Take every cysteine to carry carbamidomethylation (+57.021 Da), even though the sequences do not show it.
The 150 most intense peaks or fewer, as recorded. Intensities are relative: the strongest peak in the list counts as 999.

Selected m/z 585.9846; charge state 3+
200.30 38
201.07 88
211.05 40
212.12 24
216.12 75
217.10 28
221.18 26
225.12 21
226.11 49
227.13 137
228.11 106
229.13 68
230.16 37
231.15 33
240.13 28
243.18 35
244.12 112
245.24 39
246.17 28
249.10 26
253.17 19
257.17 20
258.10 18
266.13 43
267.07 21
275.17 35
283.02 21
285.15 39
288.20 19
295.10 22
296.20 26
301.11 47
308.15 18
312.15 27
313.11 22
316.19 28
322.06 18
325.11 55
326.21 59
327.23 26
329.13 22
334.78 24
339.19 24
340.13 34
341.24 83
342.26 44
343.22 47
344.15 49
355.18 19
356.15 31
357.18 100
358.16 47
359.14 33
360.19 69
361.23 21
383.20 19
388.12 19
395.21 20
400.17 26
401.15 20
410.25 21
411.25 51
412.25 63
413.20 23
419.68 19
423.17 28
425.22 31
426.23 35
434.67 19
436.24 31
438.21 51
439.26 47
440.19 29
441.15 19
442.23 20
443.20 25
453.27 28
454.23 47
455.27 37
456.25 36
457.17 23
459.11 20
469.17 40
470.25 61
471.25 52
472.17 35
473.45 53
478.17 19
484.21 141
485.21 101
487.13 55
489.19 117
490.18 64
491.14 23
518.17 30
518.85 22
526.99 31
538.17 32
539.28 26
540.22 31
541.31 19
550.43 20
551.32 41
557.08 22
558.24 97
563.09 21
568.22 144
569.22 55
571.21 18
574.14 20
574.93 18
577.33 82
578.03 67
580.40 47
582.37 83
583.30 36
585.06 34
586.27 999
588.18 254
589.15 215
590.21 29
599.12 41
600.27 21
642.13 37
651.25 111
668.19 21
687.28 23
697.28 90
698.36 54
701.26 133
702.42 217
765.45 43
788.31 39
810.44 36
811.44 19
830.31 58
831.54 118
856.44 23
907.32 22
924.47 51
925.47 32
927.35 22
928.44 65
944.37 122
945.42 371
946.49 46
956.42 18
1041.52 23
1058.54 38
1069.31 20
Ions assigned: 275.17: y2, 412.25: y3, 582.37: y5, 697.28: y6, 810.44: y7, 924.47: y8, 526.99: y9++, 577.33: y10++, 343.22: b3, 588.18: b10++, 211.05: b2-NH3, 325.11: b3-H2O, 438.21: b4-H2O, 413.20: y3 iso1, 583.30: y5 iso1, 698.36: y6 iso1, 811.44: y7 iso1, 925.47: y8 iso1
First choice: QVDIFTQNIDGLHKK
Assignment confidence: confident, 99%
Elemental formula: C78H126N22O24 | Monoisotopic mass: 1754.9315 Da | Intensity explained: 13% | Bond coverage: 9 of 14 | Taxon: Bacillus subtilis | Neutral mass: 1754.932 Da | Order not shown by the fragments: Q1-D3, I4-F5, G11-L12

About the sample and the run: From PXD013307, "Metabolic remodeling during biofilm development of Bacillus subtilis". The sample was prepared from Bacillus subtilis subsp. subtilis NCIB 3610 = ATCC 6051 = DSM 10. Conditions of this sample: strain: NCIB 3610; material: pellicle biofilm cells; time: 28 h. Proteins were proteolysed with trypsin. How were the ions fragmented? By HCD. Fragment m/z values are accurate only to about 0.5.